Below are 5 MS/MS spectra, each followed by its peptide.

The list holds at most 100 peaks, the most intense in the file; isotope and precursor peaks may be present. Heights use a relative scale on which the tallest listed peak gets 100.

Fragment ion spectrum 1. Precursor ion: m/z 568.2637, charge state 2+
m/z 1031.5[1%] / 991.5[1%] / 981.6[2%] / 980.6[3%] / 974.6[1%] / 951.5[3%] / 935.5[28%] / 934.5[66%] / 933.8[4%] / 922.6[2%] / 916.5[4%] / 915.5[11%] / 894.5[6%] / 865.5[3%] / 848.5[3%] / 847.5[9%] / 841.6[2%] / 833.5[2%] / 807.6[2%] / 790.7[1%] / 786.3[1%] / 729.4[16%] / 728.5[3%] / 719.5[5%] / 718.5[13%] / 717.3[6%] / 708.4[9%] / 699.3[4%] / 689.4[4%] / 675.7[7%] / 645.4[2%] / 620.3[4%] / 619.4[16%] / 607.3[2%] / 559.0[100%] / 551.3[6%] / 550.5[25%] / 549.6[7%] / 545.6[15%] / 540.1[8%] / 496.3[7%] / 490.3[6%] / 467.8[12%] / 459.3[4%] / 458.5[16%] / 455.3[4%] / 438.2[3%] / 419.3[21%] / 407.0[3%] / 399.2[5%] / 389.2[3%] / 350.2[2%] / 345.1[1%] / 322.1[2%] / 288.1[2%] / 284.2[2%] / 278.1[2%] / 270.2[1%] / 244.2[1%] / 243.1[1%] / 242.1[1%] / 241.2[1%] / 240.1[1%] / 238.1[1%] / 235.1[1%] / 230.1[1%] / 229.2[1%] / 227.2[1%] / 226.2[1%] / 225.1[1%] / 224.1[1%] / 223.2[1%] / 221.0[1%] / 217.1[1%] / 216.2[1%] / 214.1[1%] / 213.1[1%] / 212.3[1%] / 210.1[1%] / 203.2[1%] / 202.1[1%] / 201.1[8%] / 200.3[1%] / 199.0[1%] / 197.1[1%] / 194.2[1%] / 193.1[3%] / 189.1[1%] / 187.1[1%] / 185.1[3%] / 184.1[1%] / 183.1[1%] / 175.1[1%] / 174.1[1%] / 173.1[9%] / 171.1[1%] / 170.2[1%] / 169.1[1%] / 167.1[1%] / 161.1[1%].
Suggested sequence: GYGEYFPHR[Label:13C(6)15N(4)]
P(correct): 0.99
Modifications: a heavy SILAC label on R9
Calculated monoisotopic mass: 1134.5122 Da
Share of listed intensity explained: 38%
Species: Staphylococcus aureus
Neutral mass: 1134.513 Da
Fragment ions: y1 185.1, a2 193.1, b4-H2O 389.2, b4 407.0, y3 419.3, y7++ 458.5, y8++ 540.1, precursor-H2O++ 559.0, a6 689.4, b6-H2O 699.3, b6 717.3, y5 729.4, y7 915.5, y7 isotope 916.5, b8 951.5

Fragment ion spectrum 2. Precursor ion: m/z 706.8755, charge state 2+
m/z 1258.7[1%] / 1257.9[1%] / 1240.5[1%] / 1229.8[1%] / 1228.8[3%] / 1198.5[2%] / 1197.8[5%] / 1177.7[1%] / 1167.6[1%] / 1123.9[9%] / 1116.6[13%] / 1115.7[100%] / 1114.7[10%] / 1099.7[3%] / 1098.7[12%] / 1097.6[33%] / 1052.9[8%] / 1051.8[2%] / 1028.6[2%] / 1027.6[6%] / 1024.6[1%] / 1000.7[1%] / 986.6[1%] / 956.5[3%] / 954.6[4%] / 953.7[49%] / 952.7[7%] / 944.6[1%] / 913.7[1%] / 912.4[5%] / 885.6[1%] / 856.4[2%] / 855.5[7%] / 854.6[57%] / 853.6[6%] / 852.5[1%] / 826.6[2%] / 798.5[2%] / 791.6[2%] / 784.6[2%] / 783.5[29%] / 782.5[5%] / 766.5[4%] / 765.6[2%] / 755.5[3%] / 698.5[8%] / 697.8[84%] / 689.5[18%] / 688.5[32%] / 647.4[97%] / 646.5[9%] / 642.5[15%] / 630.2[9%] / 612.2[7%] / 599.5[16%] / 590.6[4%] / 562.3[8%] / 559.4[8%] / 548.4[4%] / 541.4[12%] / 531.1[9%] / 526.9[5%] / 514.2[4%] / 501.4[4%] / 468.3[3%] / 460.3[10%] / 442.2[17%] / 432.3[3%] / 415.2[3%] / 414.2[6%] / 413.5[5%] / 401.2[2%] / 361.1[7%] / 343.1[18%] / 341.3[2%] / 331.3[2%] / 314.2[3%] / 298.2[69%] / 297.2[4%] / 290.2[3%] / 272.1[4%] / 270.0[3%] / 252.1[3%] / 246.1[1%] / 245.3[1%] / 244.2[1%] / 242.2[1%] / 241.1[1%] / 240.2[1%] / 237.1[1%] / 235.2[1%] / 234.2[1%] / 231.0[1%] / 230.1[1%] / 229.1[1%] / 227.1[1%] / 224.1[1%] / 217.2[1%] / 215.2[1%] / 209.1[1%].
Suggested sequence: EC[Carbamidomethyl]AVVAK[Label:13C(6)15N(2)]PHDIR[Label:13C(6)15N(4)]
P(correct): 0.99
Modifications: carbamidomethylation on C2, a heavy SILAC label on K7 and a heavy SILAC label on R12
Calculated monoisotopic mass: 1411.7361 Da
Share of listed intensity explained: 74%
Species: Staphylococcus aureus
Neutral mass: 1411.736 Da
Fragment ions: b2-H2O 272.1, b2 290.2, y2 298.2, b3-H2O 343.1, b3 361.1, y3 413.5, a4 432.3, b4-H2O 442.2, b4 460.3, y9++ 526.9, b5-H2O 541.4, b5 559.4, y10++ 562.3, b6 630.2, y11++ 642.5, y5 647.4, precursor-H2O++ 697.8, y6 783.5, y6 isotope 784.6, y7 854.6, y7 isotope 855.5, y8 953.7, y8 isotope 954.6, b10-H2O 1097.6, b10-H2O isotope 1098.7, b10 1115.7, b10 isotope 1116.6, y10 1123.9, b11 1228.8, b11 isotope 1229.8

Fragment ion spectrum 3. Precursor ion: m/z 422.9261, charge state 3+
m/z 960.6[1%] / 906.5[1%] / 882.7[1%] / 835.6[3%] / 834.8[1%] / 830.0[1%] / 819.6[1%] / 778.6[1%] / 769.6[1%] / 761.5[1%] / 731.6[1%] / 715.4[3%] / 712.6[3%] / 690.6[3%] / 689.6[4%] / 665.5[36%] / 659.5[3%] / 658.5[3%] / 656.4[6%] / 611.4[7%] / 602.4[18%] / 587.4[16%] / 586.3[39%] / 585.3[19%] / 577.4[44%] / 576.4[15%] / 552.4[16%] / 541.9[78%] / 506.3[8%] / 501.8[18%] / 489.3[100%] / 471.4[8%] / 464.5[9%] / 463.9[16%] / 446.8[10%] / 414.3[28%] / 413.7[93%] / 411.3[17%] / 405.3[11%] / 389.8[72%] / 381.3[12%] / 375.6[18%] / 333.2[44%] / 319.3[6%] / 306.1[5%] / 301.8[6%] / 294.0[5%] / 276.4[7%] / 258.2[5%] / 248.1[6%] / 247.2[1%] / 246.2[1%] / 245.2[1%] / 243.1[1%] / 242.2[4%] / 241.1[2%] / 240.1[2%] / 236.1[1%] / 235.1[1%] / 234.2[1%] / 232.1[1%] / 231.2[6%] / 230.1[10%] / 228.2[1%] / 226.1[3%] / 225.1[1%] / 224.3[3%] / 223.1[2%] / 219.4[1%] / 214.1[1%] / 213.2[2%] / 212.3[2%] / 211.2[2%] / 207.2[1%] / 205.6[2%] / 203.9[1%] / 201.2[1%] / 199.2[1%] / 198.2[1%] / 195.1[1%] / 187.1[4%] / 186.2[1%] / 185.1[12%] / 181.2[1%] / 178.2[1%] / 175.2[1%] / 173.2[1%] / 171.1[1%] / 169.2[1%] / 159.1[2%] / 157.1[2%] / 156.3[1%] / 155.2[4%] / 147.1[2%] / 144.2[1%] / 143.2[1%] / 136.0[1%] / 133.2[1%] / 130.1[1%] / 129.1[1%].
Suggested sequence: ARPINLLNSLR
P(correct): 0.98
Modifications: none
Calculated monoisotopic mass: 1265.7568 Da
Share of listed intensity explained: 33%
Species: Staphylococcus aureus
Neutral mass: 1265.756 Da
Fragment ions: b2-NH3 211.2, y5++ 301.8, b6++ 333.2, b7++ 389.8, b8++ 446.8, y4 489.3, b5 552.4, y5 602.4, b6 665.5, y6 715.4

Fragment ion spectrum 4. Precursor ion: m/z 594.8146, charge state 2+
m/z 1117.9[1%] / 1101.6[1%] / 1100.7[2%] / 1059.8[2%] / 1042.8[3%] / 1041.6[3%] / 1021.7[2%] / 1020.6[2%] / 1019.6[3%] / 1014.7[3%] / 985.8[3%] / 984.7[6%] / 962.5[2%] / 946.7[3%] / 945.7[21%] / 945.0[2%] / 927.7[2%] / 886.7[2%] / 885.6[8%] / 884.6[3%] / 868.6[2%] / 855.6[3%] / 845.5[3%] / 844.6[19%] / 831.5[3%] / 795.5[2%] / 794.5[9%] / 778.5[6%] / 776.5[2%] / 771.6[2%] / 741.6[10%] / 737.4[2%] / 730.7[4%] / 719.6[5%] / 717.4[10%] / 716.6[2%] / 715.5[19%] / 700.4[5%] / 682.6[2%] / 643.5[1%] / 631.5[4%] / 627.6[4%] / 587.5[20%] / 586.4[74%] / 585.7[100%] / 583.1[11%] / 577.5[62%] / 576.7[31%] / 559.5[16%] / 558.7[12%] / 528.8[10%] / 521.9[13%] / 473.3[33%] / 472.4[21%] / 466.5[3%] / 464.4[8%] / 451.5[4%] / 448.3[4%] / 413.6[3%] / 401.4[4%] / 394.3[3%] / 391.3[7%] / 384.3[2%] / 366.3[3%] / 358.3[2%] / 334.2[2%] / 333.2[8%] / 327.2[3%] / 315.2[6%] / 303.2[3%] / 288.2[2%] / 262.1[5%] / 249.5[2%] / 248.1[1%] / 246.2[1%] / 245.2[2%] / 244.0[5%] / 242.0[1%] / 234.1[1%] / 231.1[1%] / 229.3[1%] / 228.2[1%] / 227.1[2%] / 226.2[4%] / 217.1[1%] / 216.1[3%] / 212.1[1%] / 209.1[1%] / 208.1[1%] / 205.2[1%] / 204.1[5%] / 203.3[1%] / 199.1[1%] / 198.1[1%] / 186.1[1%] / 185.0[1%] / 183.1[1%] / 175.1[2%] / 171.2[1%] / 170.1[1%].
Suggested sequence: NETEKDALIR
P(correct): 0.90
Modifications: none
Calculated monoisotopic mass: 1187.6146 Da
Share of listed intensity explained: 41%
Neutral mass: 1187.615 Da
Fragment ions: a2 216.1, b2-H2O 226.2, y2 288.2, b3-H2O 327.2, y6++ 358.3, y3 401.4, y8-H2O++ 464.4, y4 472.4, y8++ 473.3, precursor-H2O++ 585.7, y5 587.5, b6-NH3 700.4, y6 715.5, y6 isotope 716.6, b6 717.4, y7 844.6, y7 isotope 845.5, b8-NH3 884.6, y8 945.7, y8 isotope 946.7, b9 1014.7

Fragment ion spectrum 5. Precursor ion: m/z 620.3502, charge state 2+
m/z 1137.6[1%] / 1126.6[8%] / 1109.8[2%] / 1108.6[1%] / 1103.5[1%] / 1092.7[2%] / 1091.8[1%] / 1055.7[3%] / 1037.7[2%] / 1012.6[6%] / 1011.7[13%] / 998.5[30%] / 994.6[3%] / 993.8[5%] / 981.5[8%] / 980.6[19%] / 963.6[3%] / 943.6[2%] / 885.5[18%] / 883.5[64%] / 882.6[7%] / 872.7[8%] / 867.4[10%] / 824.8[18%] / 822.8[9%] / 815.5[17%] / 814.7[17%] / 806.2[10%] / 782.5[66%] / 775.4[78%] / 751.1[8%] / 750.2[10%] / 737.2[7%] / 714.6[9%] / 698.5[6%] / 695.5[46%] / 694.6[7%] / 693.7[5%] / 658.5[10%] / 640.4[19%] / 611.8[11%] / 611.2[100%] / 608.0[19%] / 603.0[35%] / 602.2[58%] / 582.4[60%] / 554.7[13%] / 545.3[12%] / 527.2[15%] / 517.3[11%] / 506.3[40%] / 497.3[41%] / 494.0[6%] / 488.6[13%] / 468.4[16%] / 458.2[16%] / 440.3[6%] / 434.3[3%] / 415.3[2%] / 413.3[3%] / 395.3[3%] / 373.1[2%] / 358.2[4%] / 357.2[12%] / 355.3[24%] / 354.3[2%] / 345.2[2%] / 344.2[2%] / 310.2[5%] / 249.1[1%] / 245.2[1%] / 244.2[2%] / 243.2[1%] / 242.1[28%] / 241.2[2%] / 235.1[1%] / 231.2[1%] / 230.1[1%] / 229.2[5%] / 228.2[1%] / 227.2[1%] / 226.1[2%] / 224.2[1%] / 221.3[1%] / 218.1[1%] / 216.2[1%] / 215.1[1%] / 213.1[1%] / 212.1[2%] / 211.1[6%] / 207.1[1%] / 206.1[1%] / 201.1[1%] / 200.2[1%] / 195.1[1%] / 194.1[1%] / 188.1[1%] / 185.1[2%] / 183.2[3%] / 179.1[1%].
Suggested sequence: IDQTSINLIGR[Label:13C(6)15N(4)]
P(correct): 0.99
Modifications: a heavy SILAC label on R11
Calculated monoisotopic mass: 1238.6858 Da
Share of listed intensity explained: 61%
Species: Staphylococcus aureus
Neutral mass: 1238.686 Da
Fragment ions: y1 185.1, b2-H2O 211.1, b2 229.2, y2 242.1, y3 355.3, b3 357.2, b3 isotope 358.2, b4-H2O 440.3, b4 458.2, y4 468.4, y9-H2O++ 497.3, y9++ 506.3, a5 517.3, b5-H2O 527.2, b5 545.3, y5 582.4, precursor-H2O++ 611.2, b6-H2O 640.4, b6 658.5, y6 695.5, y7 782.5, b8-H2O 867.4, y8 883.5, b8 885.5, b9-H2O 980.6, b9 998.5, y9 1011.7, y9 isotope 1012.6, b10-H2O 1037.7, b10 1055.7, y10 1126.6

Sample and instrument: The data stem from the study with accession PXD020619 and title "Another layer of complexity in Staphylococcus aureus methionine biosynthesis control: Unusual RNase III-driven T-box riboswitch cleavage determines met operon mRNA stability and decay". Sample: Staphylococcus aureus subsp. aureus str. Newman. Proteins were cut into peptides with trypsin. Low-resolution MS/MS; allow 0.5 m/z on fragment masses.